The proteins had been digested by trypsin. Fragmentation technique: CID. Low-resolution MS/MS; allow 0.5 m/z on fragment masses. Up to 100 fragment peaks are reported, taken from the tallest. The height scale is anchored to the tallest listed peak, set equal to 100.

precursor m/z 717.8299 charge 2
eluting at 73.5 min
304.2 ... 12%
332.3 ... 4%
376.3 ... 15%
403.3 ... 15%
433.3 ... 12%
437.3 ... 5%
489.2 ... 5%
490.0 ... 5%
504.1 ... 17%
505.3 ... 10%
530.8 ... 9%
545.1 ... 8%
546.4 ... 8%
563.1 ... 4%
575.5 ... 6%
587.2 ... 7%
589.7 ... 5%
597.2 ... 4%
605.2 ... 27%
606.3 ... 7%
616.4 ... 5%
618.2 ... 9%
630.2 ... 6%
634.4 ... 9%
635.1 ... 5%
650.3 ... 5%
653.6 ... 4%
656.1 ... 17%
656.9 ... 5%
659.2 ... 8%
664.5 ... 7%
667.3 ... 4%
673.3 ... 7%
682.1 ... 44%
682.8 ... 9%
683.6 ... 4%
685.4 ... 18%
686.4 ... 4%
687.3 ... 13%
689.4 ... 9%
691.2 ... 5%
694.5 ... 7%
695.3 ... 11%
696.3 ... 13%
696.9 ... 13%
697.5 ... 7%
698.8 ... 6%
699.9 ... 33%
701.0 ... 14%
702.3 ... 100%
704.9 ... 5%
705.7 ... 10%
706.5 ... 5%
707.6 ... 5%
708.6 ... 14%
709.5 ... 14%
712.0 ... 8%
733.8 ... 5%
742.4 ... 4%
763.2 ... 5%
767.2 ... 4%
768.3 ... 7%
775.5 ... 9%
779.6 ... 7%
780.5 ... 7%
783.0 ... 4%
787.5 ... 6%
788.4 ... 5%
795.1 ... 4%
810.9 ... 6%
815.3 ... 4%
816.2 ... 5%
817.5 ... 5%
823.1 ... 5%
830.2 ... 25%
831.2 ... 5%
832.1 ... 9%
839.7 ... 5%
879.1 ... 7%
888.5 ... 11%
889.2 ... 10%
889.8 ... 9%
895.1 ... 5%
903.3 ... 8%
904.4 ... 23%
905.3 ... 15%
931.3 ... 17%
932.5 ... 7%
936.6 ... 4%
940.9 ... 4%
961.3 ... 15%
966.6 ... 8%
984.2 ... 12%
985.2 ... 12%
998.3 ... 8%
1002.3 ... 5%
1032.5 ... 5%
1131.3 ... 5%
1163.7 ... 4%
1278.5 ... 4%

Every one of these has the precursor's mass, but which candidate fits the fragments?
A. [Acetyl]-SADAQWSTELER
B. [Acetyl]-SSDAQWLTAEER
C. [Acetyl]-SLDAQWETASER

[Acetyl]-SSDAQWLTAEER, labeled B.

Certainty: near certain
Peak annotations: y(5) 605.2 | b(7) 830.2 | y(7) 904.4 | b(8) 931.3 | y(4) 504.1 | b(4) 403.3 | y(7) isotope 905.3 | precursor-H2O 2+ 708.6 | y(3) 433.3 | y(2) 304.2 | y(5) isotope 606.3 | y(5)-H2O 587.2 | b(8) isotope 932.5 | b(7) isotope 831.2 | b(9) 1002.3 | y(8) 1032.5